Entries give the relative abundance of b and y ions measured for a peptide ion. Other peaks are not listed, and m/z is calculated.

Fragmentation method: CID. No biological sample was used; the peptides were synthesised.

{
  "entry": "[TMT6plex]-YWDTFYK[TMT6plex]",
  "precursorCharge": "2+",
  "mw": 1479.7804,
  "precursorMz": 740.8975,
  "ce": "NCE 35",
  "productMz": [376.276, 393.234, 394.231, 539.339, 579.313, 686.407, 694.340, 787.455, 795.387, 902.482, 942.456, 1088.561, 1105.519],
  "relInt": [140, 220, 30, 170, 120, 130, 999, 969, 90, 190, 90, 310, 100],
  "ion": ["y1", "b1", "y4(2+)", "y2", "b2", "y3", "b3", "y4", "b4", "y5", "b5", "y6", "b6"]
}

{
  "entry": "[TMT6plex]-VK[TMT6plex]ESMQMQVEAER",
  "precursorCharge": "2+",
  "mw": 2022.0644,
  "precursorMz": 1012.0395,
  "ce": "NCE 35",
  "productMz": [329.239, 375.199, 504.241, 581.339, 603.310, 646.859, 669.295, 686.497, 710.888, 731.368, 760.422, 815.539, 824.944, 847.924, 860.462, 862.409, 902.571, 924.984, 990.467, 1033.612, 1121.508, 1161.670, 1208.540, 1292.711, 1337.582, 1420.769, 1519.838, 1648.880, 1694.840, 1719.917, 1848.960],
  "relInt": [71, 285, 143, 309, 95, 238, 71, 404, 999, 143, 452, 833, 880, 809, 309, 262, 238, 547, 619, 190, 238, 428, 856, 214, 476, 285, 214, 404, 285, 119, 452],
  "ion": ["b1", "y3", "y4", "b6(2+)", "y5", "b7(2+)", "y11(2+)", "b2", "b8(2+)", "y6", "b9(2+)", "b3", "b10(2+)", "y12(2+)", "b11(2+)", "y7", "b4", "b12(2+)", "y8", "b5", "y9", "b6", "y10", "b7", "y11", "b8", "b9", "b10", "y12", "b11", "b12"]
}

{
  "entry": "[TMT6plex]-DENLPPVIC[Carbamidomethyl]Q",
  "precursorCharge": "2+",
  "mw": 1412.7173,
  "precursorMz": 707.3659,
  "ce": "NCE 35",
  "productMz": [307.107, 345.197, 420.191, 474.240, 588.283, 616.312, 701.367, 713.365, 798.419, 826.449, 940.492, 994.541, 1069.535, 1107.625, 1267.655],
  "relInt": [360, 80, 480, 30, 350, 100, 200, 669, 60, 40, 10, 999, 20, 719, 110],
  "ion": ["y2", "b1", "y3", "b2", "b3", "y5", "b4", "y6", "b5", "y7", "y8", "b7", "y9", "b8", "b9"]
}

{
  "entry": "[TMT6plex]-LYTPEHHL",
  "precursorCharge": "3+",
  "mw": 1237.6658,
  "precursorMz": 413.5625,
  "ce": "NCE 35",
  "productMz": [132.102, 136.078, 203.614, 269.161, 316.661, 343.254, 367.185, 406.220, 485.763, 506.318, 535.262, 554.293, 607.365, 632.315, 733.363, 833.461],
  "relInt": [30, 40, 30, 100, 999, 150, 310, 130, 50, 749, 110, 180, 669, 749, 10, 20],
  "ion": ["y1", "immonium Y", "y3(2+)", "y2", "y5(2+)", "b1", "y6(2+)", "y3", "b6(2+)", "b2", "y4", "b7(2+)", "b3", "y5", "y6", "b5"]
}

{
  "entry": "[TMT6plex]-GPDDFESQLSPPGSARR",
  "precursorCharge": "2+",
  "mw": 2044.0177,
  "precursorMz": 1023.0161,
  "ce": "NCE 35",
  "productMz": [384.244, 402.257, 499.271, 546.311, 578.315, 614.298, 643.363, 716.371, 740.416, 761.367, 773.884, 827.448, 831.398, 879.924, 890.409, 935.960, 940.532, 977.441, 1068.591, 1105.500, 1155.623, 1218.584, 1284.666, 1305.616, 1402.669, 1431.734, 1499.722, 1546.761, 1556.743, 1714.812, 1870.913],
  "relInt": [10, 20, 639, 20, 70, 999, 20, 360, 150, 50, 519, 60, 20, 100, 320, 320, 70, 60, 20, 60, 220, 110, 20, 200, 20, 739, 10, 380, 20, 10, 220],
  "ion": ["b2", "y3", "b3", "y5", "y11(2+)", "b4", "y6", "y13(2+)", "y7", "b5", "y14(2+)", "y8", "y15(2+)", "y16(2+)", "b6", "b16(2+)", "y9", "b7", "y10", "b8", "y11", "b9", "y12", "b10", "b11", "y13", "b12", "y14", "b13", "b15", "b16"]
}

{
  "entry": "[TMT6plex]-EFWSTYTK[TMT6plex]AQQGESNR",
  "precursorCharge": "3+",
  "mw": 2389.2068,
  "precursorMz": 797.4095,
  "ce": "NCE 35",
  "productMz": [359.213, 376.194, 505.237, 506.281, 562.258, 623.839, 674.363, 690.317, 692.361, 751.408, 755.894, 779.393, 786.927, 806.418, 818.375, 849.934, 850.956, 880.440, 889.412, 914.985, 942.974, 1008.017, 1016.508, 1043.504, 1051.533, 1108.555, 1144.551, 1246.670, 1347.718],
  "relInt": [296, 444, 185, 222, 185, 111, 259, 296, 333, 481, 407, 740, 185, 74, 111, 518, 777, 185, 259, 370, 629, 999, 814, 111, 111, 962, 74, 74, 74],
  "ion": ["b1", "y3", "y4", "b2", "y5", "y9(2+)", "y10(2+)", "y6", "b3", "b8(2+)", "y11(2+)", "b4", "b9(2+)", "y12(2+)", "y7", "y13(2+)", "b10(2+)", "b5", "y8", "b11(2+)", "y14(2+)", "b13(2+)", "y15(2+)", "b6", "b14(2+)", "b15(2+)", "b7", "y9", "y10"]
}

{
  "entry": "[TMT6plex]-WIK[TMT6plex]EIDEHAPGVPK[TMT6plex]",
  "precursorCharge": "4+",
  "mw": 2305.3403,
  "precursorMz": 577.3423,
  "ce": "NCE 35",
  "productMz": [237.168, 363.739, 376.276, 399.258, 473.328, 474.259, 503.954, 508.321, 527.633, 529.334, 532.309, 559.984, 572.397, 612.014, 622.376, 629.418, 686.897, 710.885, 726.471, 755.427, 790.945, 797.508, 917.517],
  "relInt": [50, 370, 160, 60, 739, 180, 490, 70, 789, 20, 190, 90, 10, 509, 500, 70, 220, 30, 350, 240, 999, 20, 70],
  "ion": ["y2(2+)", "y5(2+)", "y1", "y6(2+)", "y2", "y11(3+)", "b8(3+)", "b4(2+)", "b9(3+)", "b2", "y8(2+)", "b10(3+)", "y3", "b12(3+)", "b6(2+)", "y4", "b7(2+)", "y11(2+)", "y5", "b8(2+)", "b9(2+)", "y6", "b12(2+)"]
}

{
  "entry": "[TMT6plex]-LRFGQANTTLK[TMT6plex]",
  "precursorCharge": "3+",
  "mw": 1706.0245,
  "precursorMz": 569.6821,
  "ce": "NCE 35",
  "productMz": [250.181, 323.716, 343.254, 352.226, 376.276, 416.256, 438.771, 451.774, 489.360, 499.355, 508.796, 531.311, 559.319, 590.407, 609.843, 646.424, 666.385, 682.896, 691.455, 703.445, 805.498, 831.504, 876.535, 902.541, 1016.584, 1331.763],
  "relInt": [31, 31, 62, 31, 999, 78, 47, 125, 500, 47, 453, 47, 406, 421, 250, 16, 156, 109, 250, 47, 94, 16, 47, 47, 31, 16],
  "ion": ["b2(2+)", "b3(2+)", "b1", "b4(2+)", "y1", "b5(2+)", "y6(2+)", "b6(2+)", "y2", "b2", "b7(2+)", "y8(2+)", "b8(2+)", "y3", "b9(2+)", "b3", "b10(2+)", "y10(2+)", "y4", "b4", "y5", "b5", "y6", "b6", "b7", "b10"]
}

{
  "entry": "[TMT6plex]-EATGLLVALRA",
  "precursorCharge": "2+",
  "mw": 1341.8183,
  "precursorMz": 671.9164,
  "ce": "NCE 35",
  "productMz": [246.156, 359.213, 430.250, 529.346, 531.298, 588.319, 627.393, 642.430, 701.403, 755.514, 812.535, 814.487, 913.556, 984.593, 1097.677],
  "relInt": [10, 320, 300, 120, 140, 190, 999, 280, 579, 80, 310, 779, 899, 949, 130],
  "ion": ["y2", "b1", "b2", "y5", "b3", "b4", "b10(2+)", "y6", "b5", "y7", "y8", "b6", "b7", "b8", "b9"]
}

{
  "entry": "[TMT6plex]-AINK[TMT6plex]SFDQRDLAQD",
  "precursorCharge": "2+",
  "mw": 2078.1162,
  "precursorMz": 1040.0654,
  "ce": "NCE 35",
  "productMz": [414.291, 528.334, 617.863, 681.893, 717.353, 759.943, 776.402, 817.457, 833.423, 845.411, 873.999, 885.592, 889.965, 909.517, 960.438, 972.624, 973.547, 1107.506, 1119.693, 1194.539, 1234.720, 1362.778, 1551.797, 1665.839],
  "relInt": [20, 20, 40, 10, 20, 80, 20, 470, 20, 500, 60, 60, 30, 140, 30, 40, 420, 20, 20, 40, 999, 20, 10, 20],
  "ion": ["b2", "b3", "b7(2+)", "b8(2+)", "y6", "b9(2+)", "y11(2+)", "b10(2+)", "y12(2+)", "y7", "b11(2+)", "b4", "y13(2+)", "b12(2+)", "y8", "b5", "b13(2+)", "y9", "b6", "y10", "b7", "b8", "y11", "y12"]
}

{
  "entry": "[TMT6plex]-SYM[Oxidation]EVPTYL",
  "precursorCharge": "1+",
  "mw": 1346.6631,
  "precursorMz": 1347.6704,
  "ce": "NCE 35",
  "productMz": [480.266, 493.266, 627.301, 756.344, 855.412, 952.465, 1053.512, 1216.576],
  "relInt": [50, 20, 30, 360, 999, 20, 90, 250],
  "ion": ["b2", "y4", "b3", "b4", "b5", "b6", "b7", "b8"]
}

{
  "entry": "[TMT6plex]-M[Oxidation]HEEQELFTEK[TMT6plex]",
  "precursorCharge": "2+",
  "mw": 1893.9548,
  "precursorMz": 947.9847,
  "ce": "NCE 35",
  "productMz": [376.276, 377.206, 433.763, 450.708, 498.284, 505.318, 514.265, 515.229, 562.313, 571.771, 606.366, 626.835, 643.307, 645.305, 753.434, 760.350, 772.350, 866.518, 900.408, 995.561, 1029.451, 1123.620, 1142.535, 1252.662, 1289.603, 1381.705, 1390.651, 1518.764, 1519.694],
  "relInt": [813, 320, 13, 200, 27, 333, 133, 40, 40, 13, 773, 93, 253, 40, 946, 573, 333, 959, 186, 386, 440, 653, 320, 999, 373, 426, 80, 653, 626],
  "ion": ["y1", "b1", "y5(2+)", "b5(2+)", "y6(2+)", "y2", "b2", "b6(2+)", "y7(2+)", "b7(2+)", "y3", "y8(2+)", "b3", "b8(2+)", "y4", "b10(2+)", "b4", "y5", "b5", "y6", "b6", "y7", "b7", "y8", "b8", "y9", "b9", "y10", "b10"]
}